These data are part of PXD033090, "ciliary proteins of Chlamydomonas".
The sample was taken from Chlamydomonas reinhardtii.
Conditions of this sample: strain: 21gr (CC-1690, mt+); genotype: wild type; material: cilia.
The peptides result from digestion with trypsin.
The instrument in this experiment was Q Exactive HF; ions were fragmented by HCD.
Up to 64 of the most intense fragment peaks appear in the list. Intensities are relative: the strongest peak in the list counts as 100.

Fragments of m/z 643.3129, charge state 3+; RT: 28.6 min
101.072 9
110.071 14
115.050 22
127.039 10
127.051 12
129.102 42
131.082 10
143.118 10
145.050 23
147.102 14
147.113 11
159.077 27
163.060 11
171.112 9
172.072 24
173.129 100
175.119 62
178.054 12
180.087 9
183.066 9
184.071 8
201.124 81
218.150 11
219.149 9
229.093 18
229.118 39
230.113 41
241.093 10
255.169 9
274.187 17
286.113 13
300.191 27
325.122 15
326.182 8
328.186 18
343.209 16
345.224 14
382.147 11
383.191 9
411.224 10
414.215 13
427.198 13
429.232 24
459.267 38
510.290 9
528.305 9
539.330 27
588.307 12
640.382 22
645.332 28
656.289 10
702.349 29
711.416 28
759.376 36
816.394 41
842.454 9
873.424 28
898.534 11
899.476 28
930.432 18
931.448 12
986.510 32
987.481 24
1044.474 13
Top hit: TVVEVAGGGGGGGGGGGGGENAVR
Est. probability: 0.99
PTMs: none | Share of listed intensity explained: 56% | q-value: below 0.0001 | Measured neutral mass: 1926.917 Da
Explained peaks: 175.119 y1, 274.187 y2, 345.224 y3, 459.267 y4, 588.307 y5, 645.332 y6, 702.349 y7, 759.376 y8, 816.394 y9, 873.424 y10, 930.432 y11, 1044.474 y13, 201.124 b2, 300.191 b3, 429.232 b4, 528.305 b5, 656.289 y18-H2O^2, 411.224 b4-H2O, 510.290 b5-H2O, 173.129 a2, 115.050 int GG, 143.118 int VA-CO, 171.112 int VA, 172.072 int GGG, 229.093 int GGGG, 229.118 int VE, 328.186 int VVE